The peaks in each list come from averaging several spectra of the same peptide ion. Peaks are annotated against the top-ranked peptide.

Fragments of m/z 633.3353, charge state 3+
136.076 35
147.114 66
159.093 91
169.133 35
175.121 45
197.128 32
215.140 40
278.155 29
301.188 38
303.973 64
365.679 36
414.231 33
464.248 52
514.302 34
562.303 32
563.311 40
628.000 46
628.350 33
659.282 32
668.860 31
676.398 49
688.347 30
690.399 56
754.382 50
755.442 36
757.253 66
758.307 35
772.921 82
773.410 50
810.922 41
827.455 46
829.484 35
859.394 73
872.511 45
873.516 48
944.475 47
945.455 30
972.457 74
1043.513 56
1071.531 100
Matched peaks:
| m/z | ion |
|---|---|
| 1071.53 | b10 |
| 972.46 | b9 |
| 859.39 | b8 |
| 147.11 | y1 |
| 690.40 | y6 |
| 754.38 | b14++ |
| 944.48 | a9 |
| 827.46 | y7 |
| 810.92 | b15++ |
| 414.23 | y7++ |
| 562.30 | y5 |
| 659.28 | b6 |
| 668.86 | b12++ |
| 688.35 | b13-H2O++ |
| 278.16 | y2 |
Match: ANDRDSVTLVHKGNIMK - very strong, 99%
Calculated monoisotopic mass: 1896.9840 Da
Share of listed intensity explained: 39%
Bonds covered: 9 of 16
Taxon: Escherichia coli
Order not fixed by the main ion series: A1-S6, V7-T8, G13-N14

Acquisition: The analysed material came from Escherichia coli. The technique used to fragment the peptides was HCD.